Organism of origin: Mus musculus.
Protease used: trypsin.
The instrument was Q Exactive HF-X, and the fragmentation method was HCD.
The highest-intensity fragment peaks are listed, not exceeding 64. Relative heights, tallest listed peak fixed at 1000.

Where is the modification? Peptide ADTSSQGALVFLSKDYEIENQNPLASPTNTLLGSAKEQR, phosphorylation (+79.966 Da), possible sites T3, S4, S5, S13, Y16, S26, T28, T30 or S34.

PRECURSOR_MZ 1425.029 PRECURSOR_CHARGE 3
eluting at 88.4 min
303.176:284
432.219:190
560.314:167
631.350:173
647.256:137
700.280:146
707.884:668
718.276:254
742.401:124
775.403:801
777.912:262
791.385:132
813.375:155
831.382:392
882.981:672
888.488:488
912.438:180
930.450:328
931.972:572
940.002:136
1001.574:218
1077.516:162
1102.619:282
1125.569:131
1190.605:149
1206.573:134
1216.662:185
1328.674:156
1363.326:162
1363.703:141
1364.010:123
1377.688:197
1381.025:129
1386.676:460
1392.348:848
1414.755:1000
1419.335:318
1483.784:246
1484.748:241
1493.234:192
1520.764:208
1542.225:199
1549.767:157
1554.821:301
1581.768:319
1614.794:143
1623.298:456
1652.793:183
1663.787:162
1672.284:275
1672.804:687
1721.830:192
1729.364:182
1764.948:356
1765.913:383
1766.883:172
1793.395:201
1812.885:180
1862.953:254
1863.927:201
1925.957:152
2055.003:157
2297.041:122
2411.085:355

Supporting ion data: y13^2 at 707.884 and y13 at 1414.755. Fit: S26, not T28. Looking at y13^2 at 707.884, y10 at 1102.619 and y13 at 1414.755, the match is with S26, not with T30. Looking at y13^2 at 707.884, y7 at 775.403 and y13 at 1414.755, the match is with S26, not with S34. Assigned site S26: ADTSSQGALVFLSKDYEIENQNPLAS[+79.9663]PTNTLLGSAKEQR.

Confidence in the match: almost certain, 99%
Ions assigned: 303.176 y2 | 432.219 y3 | 560.314 y4 | 631.350 y5 | 647.256 b7 | 700.280 b8-H2O | 707.884 y13^2 | 742.401 y14-H3PO4^2 | 775.403 y7 | 777.912 y15-H3PO4^2 | 791.385 y14^2 | 813.375 b9-H2O | 831.382 b9 | 882.981 y17-H3PO4^2 | 888.488 y8 | 912.438 b10-H2O | 930.450 b10 | 931.972 y17^2 | 940.002 y18-H3PO4^2 | 1001.574 y9 | 1077.516 b11 | 1102.619 y10 | 1125.569 y21-H3PO4^2 | 1190.605 b12 | 1216.662 y11 | 1392.348 precursor-H3PO4^3 | 1414.755 y13 | 1419.335 precursor-NH3^3 | 1483.784 y14-H3PO4 | 1493.234 y27-H3PO4^2 | 1520.764 b15 | 1542.225 y27^2 | 1549.767 y28-H3PO4^2 | 1554.821 y15-H3PO4 | 1581.768 y14 | 1652.793 y15 | 1663.787 y29-NH3^2 | 1721.830 y30^2 | 1729.364 b33-H3PO4^2 | 1764.948 y17-H3PO4 | 1812.885 b17 | 1862.953 y17 | 1925.957 b18 | 2055.003 b19